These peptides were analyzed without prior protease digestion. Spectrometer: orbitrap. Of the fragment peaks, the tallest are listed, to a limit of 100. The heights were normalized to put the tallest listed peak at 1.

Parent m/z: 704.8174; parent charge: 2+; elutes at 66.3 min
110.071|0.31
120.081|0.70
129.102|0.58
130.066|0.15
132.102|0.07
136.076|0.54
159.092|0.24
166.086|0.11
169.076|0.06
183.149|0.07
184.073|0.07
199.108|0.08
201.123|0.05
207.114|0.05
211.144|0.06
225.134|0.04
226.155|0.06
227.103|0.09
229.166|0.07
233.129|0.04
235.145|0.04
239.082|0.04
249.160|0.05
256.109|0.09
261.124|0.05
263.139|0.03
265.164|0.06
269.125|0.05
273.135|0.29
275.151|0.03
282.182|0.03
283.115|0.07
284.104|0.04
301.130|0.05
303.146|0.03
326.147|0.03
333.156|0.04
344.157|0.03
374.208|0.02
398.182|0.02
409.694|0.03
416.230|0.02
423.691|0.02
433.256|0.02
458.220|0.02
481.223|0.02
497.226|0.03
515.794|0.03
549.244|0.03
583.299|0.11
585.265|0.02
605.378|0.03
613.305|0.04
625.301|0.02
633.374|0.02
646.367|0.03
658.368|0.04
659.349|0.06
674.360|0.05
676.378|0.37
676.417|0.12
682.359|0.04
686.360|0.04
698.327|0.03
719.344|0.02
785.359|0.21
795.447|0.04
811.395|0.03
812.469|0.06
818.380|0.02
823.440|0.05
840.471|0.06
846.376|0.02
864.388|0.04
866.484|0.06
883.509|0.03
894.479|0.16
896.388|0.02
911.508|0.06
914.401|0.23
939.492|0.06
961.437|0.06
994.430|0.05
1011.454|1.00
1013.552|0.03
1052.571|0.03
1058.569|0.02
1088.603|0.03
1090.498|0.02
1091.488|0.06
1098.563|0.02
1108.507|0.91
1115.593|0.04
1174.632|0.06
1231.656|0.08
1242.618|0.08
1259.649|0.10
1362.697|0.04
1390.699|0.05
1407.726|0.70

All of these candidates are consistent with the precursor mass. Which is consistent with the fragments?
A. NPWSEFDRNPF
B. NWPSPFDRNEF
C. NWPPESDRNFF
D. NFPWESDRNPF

It is C, NWPPESDRNFF.

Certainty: almost certain
Peak annotations: 120.081 -> imm(F); 159.092 -> imm(W); 166.086 -> y1+; 199.108 -> int(PE-CO); 227.103 -> int(PE); 273.135 -> a2+; 284.104 -> b2-NH3+; 301.130 -> b2+; 398.182 -> b3+; 497.226 -> y8-H2O++; 583.299 -> y4+; 585.265 -> int(PESDR); 698.327 -> y5+; 785.359 -> y6+; 896.388 -> y7-H2O+; 914.401 -> y7+; 994.430 -> y8-NH3+; 1011.454 -> y8+; 1090.498 -> y9-H2O+; 1091.488 -> y9-NH3+; 1108.507 -> y9+